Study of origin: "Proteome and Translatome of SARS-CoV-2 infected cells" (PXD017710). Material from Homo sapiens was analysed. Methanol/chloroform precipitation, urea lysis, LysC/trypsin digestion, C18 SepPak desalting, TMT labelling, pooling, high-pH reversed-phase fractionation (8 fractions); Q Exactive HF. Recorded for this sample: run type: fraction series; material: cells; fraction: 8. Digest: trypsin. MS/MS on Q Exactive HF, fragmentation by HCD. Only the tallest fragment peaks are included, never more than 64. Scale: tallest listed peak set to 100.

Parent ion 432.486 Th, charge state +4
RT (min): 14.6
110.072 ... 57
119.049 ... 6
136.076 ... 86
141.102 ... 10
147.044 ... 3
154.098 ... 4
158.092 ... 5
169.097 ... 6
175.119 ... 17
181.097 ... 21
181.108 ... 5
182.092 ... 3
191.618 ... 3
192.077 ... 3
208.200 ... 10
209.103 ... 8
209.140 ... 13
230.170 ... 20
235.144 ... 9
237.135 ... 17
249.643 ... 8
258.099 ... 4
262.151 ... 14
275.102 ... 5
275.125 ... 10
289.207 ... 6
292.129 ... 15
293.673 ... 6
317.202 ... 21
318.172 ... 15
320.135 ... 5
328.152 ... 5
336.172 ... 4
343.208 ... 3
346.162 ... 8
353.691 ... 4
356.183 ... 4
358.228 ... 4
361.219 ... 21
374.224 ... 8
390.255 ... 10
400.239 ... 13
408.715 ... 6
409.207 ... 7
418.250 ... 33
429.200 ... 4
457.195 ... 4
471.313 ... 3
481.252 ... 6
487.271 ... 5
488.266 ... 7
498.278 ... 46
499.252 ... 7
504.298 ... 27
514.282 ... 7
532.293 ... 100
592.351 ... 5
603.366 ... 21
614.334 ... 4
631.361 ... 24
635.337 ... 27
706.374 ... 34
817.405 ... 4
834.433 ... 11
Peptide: (tmt)-STNVVYQAHHVSR - 99%
Molecular formula: C72[13C]4H120N23[15N]O22
Bond coverage: 12 of 12
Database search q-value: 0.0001
What each peak is: {"b3": 532.293, "imm. Y": 136.076, "imm. H": 110.072, "y4": 498.278, "y6": 706.374, "b2": 418.250, "a3": 504.298, "y5": 635.337, "b4": 631.361, "y3": 361.219, "b1": 317.202, "a4": 603.366, "intact tag": 230.170, "int(HV)": 237.135, "y1": 175.119, "y5(2+)": 318.172, "int(YQ)": 292.129, "y2": 262.151, "int(HV-CO)": 209.140, "b2-H2O": 400.239, "y7": 834.433, "a2": 390.255, "int(HH)": 275.125, "int(AH)": 209.103, "int(AHH)": 346.162, "y4(2+)": 249.643, "y7-NH3(2+)": 409.207, "y8(2+)": 499.252, "b3-H2O": 514.282, "y7-H2O(2+)": 408.715, "a1": 289.207, "y4-NH3": 481.252, "y1-NH3": 158.092, "int(AH-CO)": 181.108, "y7-NH3": 817.405, "y6(2+)": 353.691, "b4-NH3": 614.334, "y3-H2O": 343.208}